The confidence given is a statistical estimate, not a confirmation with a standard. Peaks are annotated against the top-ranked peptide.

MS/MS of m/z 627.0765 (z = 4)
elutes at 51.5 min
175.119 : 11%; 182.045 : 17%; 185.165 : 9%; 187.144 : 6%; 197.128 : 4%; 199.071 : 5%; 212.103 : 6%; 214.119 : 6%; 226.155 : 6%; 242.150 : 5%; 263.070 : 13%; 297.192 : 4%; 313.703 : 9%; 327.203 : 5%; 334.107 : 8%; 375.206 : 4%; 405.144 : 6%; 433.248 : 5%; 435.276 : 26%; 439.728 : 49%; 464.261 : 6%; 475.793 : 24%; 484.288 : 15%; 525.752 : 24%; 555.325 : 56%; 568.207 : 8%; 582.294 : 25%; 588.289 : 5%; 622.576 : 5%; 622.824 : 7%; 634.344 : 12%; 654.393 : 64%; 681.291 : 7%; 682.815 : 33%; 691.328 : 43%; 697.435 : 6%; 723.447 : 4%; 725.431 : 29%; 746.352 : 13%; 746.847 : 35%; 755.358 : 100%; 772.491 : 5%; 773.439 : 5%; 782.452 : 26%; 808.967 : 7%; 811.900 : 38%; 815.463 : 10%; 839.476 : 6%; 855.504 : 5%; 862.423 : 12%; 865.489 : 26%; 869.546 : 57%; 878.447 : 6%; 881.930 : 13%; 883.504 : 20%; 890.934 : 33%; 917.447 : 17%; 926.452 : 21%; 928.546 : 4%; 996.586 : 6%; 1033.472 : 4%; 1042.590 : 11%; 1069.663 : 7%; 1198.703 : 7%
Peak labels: y(1) at 175.119; internal-LQ at 242.150; y(6)(2+) at 375.206; b(9)-18(2+) at 433.248; y(7)(2+) at 439.728; y(4) at 464.261; b(4) at 484.288; y(9)(2+) at 525.752; b(5) at 555.325; y(10)(2+) at 582.294; p-18(4+) at 622.576; p-17(4+) at 622.824; b(6) at 654.393; y(11)-17(2+) at 682.815; y(11)(2+) at 691.328; a(7) at 697.435; b(7) at 725.431; y(12)-18(2+) at 746.352; y(12)-17(2+) at 746.847; y(12)(2+) at 755.358; b(8) at 782.452; y(13)(2+) at 811.900; a(9) at 855.504; y(14)(2+) at 862.423; b(9)-18 at 865.489; y(7) at 878.447; y(15)-18(2+) at 881.930; b(9) at 883.504; y(15)(2+) at 890.934; y(16)-18(2+) at 917.447; y(16)(2+) at 926.452; b(10) at 996.586; y(9)-17 at 1033.472
Candidate: IRVDAVAGTLQW[Dioxidation]LGDEREFAAR, good
Theoretical neutral mass: 2504.2772 Da
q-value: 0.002
From protein: Phosphogluconate dehydratase (edd1, Q0KCF2)
Measured neutral mass: 2504.277 Da
Order taken from the database: I1-D4, G14-D15, R17-E18, F19-A21

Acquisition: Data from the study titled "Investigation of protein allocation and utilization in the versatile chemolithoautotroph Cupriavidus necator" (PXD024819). Species of origin: Cupriavidus necator H16. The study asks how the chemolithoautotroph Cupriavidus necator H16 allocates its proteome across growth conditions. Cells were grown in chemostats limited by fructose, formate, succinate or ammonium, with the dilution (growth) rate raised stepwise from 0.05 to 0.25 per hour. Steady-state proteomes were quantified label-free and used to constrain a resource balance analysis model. Conditions of this sample: strain: H16 (DSM 428); genome: GCA_000009285.2; material: whole cells; setting: chemostat steady state; medium: minimal medium, ammonium limitation (fructose carbon source); dilution rate: 0.25 per hour. Cleavage enzyme: trypsin. Measured on Q Exactive HF (HCD).